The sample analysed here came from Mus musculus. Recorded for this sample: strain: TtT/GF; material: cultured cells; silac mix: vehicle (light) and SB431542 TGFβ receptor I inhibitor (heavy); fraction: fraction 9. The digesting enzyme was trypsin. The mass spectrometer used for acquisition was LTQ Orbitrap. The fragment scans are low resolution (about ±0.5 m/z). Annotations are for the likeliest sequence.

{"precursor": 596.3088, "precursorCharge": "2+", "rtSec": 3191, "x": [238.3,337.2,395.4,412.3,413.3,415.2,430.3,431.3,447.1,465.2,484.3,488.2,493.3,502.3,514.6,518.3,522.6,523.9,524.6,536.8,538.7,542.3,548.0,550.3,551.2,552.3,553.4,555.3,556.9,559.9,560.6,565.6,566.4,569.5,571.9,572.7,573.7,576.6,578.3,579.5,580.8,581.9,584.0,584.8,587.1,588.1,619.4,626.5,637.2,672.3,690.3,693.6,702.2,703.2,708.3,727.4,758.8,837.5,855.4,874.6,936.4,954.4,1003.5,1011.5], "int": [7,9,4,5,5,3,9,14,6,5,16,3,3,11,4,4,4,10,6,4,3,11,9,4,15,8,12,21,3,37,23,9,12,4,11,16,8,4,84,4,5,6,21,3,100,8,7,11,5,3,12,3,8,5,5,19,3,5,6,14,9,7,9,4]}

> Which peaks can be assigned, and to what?
238.3	y_2 +GR[Label:13C(6)]
337.2	y_3 +V
484.3	y_4 +F
555.3	y_5 +A
626.5	y_6 +A
727.4	y_7 +T
874.6	y_8 +F
1003.5	y_9 +E
502.3	y_9 2+
465.2	b_4
637.2	b_6 +TA
708.3	b_7 +A
855.4	b_8 +F
954.4	b_9 +V
1011.5	b_10 +G
447.1	b_4-H2O
619.4	b_6-H2O
690.3	b_7-H2O
936.4	b_9-H2O
587.1	p-H2O 2+

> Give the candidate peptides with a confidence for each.
TSEFTAAFVGR[Label:13C(6)]
Certainty: 0.99

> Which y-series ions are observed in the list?
y2, y3, y4, y5, y6, y7, y8 and y9.